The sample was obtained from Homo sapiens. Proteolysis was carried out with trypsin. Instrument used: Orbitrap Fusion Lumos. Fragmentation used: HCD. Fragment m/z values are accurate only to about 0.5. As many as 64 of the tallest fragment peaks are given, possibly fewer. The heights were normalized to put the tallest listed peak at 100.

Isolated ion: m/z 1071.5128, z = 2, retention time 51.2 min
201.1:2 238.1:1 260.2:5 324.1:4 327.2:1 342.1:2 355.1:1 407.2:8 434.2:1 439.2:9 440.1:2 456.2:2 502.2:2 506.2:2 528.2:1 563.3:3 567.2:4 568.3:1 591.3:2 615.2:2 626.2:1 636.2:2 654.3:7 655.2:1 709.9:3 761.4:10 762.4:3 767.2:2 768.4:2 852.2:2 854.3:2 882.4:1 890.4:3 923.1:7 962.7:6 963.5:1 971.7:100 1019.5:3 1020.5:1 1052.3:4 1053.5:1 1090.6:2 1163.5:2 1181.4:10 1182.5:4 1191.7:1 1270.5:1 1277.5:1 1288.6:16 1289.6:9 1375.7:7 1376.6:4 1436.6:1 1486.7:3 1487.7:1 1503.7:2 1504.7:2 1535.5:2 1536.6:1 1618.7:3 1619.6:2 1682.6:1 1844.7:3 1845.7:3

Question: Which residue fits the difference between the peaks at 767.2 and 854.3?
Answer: Delta = 87.1; match: serine (S) (residue mass 87.0).

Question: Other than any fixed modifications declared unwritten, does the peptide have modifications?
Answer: The answer is no.

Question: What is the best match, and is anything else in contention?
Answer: EAPPEDQSPTAEEPTGVFLK [confident, 99%]

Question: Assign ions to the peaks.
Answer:
m/z 971.7: y18++
m/z 1288.6: y12
m/z 761.4: y7
m/z 1289.6: y12 isotope
m/z 407.2: y3
m/z 1375.7: y13
m/z 260.2: y2
m/z 1376.6: y13 isotope
m/z 1052.3: b10
m/z 1844.7: y17
m/z 1845.7: y17 isotope
m/z 1486.7: y14-NH3
m/z 563.3: y5
m/z 890.4: y8
m/z 1019.5: y9
m/z 762.4: y7 isotope
m/z 1090.6: y10
m/z 1503.7: y14
m/z 854.3: b8
m/z 1504.7: y14 isotope
m/z 767.2: b7
m/z 1487.7: y14-NH3 isotope
m/z 1020.5: y9 isotope
m/z 1053.5: b10 isotope

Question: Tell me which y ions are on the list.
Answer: y2, y3, y5, y7, y8, y9, y10, y12, y13, y14, y17 and y18.